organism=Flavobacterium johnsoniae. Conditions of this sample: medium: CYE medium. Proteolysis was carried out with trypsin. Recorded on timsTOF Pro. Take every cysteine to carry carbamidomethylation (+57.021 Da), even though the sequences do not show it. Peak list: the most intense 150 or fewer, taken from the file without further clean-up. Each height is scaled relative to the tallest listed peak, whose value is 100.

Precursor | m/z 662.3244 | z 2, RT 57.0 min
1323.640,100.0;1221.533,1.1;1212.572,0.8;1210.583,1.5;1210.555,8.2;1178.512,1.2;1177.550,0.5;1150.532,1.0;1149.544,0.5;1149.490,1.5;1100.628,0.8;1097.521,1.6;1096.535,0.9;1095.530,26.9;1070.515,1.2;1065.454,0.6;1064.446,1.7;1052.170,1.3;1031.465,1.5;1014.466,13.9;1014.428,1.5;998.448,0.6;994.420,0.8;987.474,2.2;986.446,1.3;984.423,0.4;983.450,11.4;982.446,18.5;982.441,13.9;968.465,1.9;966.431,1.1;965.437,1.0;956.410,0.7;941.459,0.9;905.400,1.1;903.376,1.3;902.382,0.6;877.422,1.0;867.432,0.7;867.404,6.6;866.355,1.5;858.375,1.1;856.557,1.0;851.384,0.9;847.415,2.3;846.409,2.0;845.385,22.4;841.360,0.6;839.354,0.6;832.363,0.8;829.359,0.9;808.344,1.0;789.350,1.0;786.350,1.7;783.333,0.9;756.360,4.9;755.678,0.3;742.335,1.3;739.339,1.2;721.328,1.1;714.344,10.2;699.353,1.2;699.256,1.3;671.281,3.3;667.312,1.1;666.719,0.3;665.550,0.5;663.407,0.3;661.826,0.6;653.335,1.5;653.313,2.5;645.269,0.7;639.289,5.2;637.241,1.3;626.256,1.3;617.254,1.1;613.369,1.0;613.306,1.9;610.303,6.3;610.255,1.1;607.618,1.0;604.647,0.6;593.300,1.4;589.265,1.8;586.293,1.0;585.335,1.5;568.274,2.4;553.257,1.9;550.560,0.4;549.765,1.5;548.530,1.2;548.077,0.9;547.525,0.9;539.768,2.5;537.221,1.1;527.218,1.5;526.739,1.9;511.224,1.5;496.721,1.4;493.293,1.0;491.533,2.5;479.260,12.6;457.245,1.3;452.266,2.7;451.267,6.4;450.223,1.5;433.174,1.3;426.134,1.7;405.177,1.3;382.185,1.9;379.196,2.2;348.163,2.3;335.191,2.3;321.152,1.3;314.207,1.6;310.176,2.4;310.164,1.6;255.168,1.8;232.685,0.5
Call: LDIHMEQFYK
Reliability: confident, 99%
Modified residues: none
Formula: C61H90N14O17S
Calculated monoisotopic mass: 1322.6329 Da
Backbone bonds with an ion: 9 of 9
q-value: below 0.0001
Neutral mass: 1322.634 Da
Stretches of unproven order: none
Peak assignments: 310.176 = y2, 457.245 = y3, 714.344 = y5, 845.385 = y6, 982.446 = y7, 1095.530 = y8, 1210.555 = y9, 479.260 = b4, 610.303 = b5, 739.339 = b6, 867.404 = b7, 1014.466 = b8, 589.265 = b9++, 568.274 = y4-NH3, 721.328 = b6-H2O, 314.207 = a3, 451.267 = a4, 653.313 = parent-H2O++, 1323.640 = parent, 405.177 = EQF internal, 452.266 = a4 isotope, 983.450 = y7 isotope, 1096.535 = y8 isotope